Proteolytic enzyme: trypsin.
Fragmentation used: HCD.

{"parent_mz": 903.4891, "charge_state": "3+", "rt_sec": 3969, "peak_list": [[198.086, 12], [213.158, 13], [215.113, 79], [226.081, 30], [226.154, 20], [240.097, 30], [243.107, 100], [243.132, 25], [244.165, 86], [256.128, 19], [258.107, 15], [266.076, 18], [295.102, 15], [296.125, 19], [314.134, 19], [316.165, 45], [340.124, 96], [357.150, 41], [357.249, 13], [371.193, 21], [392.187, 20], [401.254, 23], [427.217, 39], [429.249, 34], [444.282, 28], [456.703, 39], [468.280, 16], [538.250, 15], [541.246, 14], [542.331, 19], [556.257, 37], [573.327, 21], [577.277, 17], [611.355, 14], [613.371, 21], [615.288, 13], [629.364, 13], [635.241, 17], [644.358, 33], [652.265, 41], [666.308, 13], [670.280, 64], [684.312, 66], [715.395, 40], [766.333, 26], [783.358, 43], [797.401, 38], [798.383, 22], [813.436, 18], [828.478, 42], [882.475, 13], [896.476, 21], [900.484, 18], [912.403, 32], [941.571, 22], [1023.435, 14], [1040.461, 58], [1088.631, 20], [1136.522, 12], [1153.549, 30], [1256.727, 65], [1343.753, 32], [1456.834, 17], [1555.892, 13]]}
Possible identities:
1. (+57.02)-NANPSELEQIVLSPAFILAAESLPK	40%
Precursor neutral mass: 2707.445 Da
Fragment annotation: b2 243.11, b3-NH3 340.12, y2 244.17, a2 215.11, y12 1256.73, b6 670.28, b9 1040.46, PAF internal 316.17, b7 783.36, y8 828.48, b6-H2O 652.27, b3 357.15, y7 715.40, PSEL internal 427.22, PSELE internal 556.26, PAFI internal 429.25, y6 644.36, y13 1343.75, b8 912.40, b2-NH3 226.08, EQ-H2O internal 240.10, b10 1153.55, y4 444.28, b7-NH3 766.33, EL internal 243.13, y9 941.57, y5 573.33, LEQ internal 371.19, PAFILA internal 613.37, y10 1088.63, y2-H2O 226.15, SPA internal 256.13, PSE internal 314.13, PAFIL internal 542.33, PSE-H2O internal 296.13, y14 1456.83, EQ internal 258.11, b9-NH3 1023.44, IV internal 213.16, y15 1555.89, y3 357.25, b10-NH3 1136.52